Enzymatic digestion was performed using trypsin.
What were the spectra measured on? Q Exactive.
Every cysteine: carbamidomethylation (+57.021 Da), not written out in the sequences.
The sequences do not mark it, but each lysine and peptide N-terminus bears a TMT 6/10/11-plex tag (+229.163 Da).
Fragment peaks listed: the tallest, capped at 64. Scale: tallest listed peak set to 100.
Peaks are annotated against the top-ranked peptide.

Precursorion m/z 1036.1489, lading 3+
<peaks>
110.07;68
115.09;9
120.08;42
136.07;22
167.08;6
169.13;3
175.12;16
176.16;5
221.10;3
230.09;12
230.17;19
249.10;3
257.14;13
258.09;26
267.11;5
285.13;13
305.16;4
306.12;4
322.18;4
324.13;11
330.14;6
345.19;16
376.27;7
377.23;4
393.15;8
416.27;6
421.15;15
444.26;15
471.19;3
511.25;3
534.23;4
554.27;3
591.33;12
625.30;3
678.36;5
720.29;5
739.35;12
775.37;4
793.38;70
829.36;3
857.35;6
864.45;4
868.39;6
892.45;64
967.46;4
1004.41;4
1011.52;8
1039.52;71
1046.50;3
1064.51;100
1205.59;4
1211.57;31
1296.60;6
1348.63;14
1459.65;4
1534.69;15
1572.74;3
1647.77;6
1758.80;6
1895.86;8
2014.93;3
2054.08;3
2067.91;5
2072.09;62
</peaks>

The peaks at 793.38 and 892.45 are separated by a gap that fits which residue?
Subtraction gives 99.07, which matches the residue mass of valine (V) (99.07).

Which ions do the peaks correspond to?
175.12 (y1), 322.18 (y2), 554.27 (y4), 625.30 (y5), 739.35 (y6), 868.39 (y7), 967.46 (y8), 1064.51 (y9), 1211.57 (y10), 1348.63 (y11), 1534.69 (y13), 1647.77 (y14), 2067.91 (y17), 345.19 (b1), 444.26 (b2), 591.33 (b3), 678.36 (b4), 793.38 (b5), 892.45 (b6), 1039.52 (b7), 1296.60 (b9), 1459.65 (b10), 1572.74 (b11), 1758.80 (b13), 1895.86 (b14), 305.16 (y2-NH3), 1046.50 (y9-H2O), 775.37 (b5-H2O), 416.27 (a2), 864.45 (a6), 1011.52 (a7), 230.09 (int. PC-CO), 249.10 (int. EH-H2O), 257.14 (int. HF-CO), 258.09 (int. PC), 267.11 (int. EH), 285.13 (int. HF), 306.12 (int. GEH-H2O), 324.13 (int. GEH), 421.15 (int. PCY), 471.19 (int. GEHF), 511.25 (int. PVENA), 534.23 (int. PCYL), 720.29 (int. PCYLGE), 110.07 (imm H), 120.08 (imm F), 136.07 (imm Y), 230.17 (tag ion)

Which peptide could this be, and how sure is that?
  DVFSDVFPCYLGEHFPVENATMFR, 99%

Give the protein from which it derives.
HEPN domain-containing protein (NEMVEDRAFT_v1g199235, A7RMC3), residues 2460 to 2483; number of other genes with the same peptide: 1.

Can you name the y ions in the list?
y1, y2, y4, y5, y6, y7, y8, y9, y10, y11, y13, y14 and y17.

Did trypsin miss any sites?
Count: 0.